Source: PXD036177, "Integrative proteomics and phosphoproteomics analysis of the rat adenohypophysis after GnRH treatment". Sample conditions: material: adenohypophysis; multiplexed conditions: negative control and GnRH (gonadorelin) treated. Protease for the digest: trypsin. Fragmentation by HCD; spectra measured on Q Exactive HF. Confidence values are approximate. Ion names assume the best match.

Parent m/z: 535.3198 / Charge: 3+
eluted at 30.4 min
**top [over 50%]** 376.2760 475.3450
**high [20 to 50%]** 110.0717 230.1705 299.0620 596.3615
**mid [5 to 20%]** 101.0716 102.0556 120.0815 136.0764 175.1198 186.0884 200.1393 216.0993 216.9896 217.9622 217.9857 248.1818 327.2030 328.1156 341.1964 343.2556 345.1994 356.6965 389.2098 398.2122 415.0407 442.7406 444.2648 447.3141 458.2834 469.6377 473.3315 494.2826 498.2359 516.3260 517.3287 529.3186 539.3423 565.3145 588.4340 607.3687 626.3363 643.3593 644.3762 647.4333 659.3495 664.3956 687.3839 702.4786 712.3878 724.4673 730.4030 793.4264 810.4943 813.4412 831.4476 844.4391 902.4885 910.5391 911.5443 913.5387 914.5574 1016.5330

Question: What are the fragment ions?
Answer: 376.2760 -> y1; 475.3450 -> y2; 588.4340 -> y3; 702.4786 -> y4; 458.2834 -> b2; 529.3186 -> b3; 643.3593 -> b4; 730.4030 -> b5; 831.4476 -> b6; 902.4885 -> b7; 1016.5330 -> b8; 565.3145 -> y9-NH3++; 626.3363 -> b4-NH3; 712.3878 -> b5-H2O; 813.4412 -> b6-H2O; 327.2030 -> internal-NLV; 102.0556 -> imm E; 230.1705 -> tag ion

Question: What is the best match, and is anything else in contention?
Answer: (+229.16)-EVANSTANLVK(+229.16) (0.99)

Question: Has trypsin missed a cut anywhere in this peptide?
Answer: The peptide contains none.

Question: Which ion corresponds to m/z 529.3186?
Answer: The signal at m/z 529.3186 corresponds to b3, namely the first 3 residues (EVA), charge 1+.

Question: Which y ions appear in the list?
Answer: y1, y2, y3 and y4.